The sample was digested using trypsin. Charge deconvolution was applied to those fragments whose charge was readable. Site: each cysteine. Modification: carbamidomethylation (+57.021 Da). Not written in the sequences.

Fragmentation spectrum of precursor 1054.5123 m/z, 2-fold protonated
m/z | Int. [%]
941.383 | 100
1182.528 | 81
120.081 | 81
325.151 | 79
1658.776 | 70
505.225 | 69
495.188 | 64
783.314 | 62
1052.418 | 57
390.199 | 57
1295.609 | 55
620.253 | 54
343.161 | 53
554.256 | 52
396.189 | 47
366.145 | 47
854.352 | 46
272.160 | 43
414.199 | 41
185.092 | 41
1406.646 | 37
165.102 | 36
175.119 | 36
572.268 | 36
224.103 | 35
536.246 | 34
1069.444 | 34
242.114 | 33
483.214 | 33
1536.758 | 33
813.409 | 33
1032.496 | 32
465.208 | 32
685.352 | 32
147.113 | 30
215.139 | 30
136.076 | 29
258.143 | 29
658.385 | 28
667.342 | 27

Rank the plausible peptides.
PSGTASALQLLQSAYDDNEK
Confidence in the match: 99%

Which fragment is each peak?
136.076 Y immonium, 147.113 y1, 185.092 b2, 224.103 b3-H2O, 242.114 b3, 258.143 y2-H2O, 272.160 SAL internal, 325.151 b4-H2O, 343.161 b4, 390.199 y3, 396.189 b5-H2O, 414.199 b5, 505.225 y4, 554.256 b7-H2O, 572.268 b7, 620.253 y5, 667.342 b8-H2O, 685.352 b8, 783.314 y6, 813.409 b9, 854.352 y7, 941.383 y8, 1052.418 y9-NH3, 1069.444 y9, 1182.528 y10, 1295.609 y11, 1406.646 y12-NH3, 1536.758 y13

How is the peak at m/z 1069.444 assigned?
Ion y9 is the peak at m/z 1069.444: the last 9 residues (QSAYDDNEK), charge 1+.

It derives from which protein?
Uncharacterized protein CG7065 isoform X1 (LOC118262423, A0A9R0CUE5, Spodoptera frugiperda), residues 940 to 959; the same sequence is also encoded elsewhere (other genes: 1).

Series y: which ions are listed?
y1, y3, y4, y5, y6, y7, y8, y9, y10, y11 and y13.

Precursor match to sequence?
The error is +1.5 ppm relative to the theoretical m/z of 1054.5107.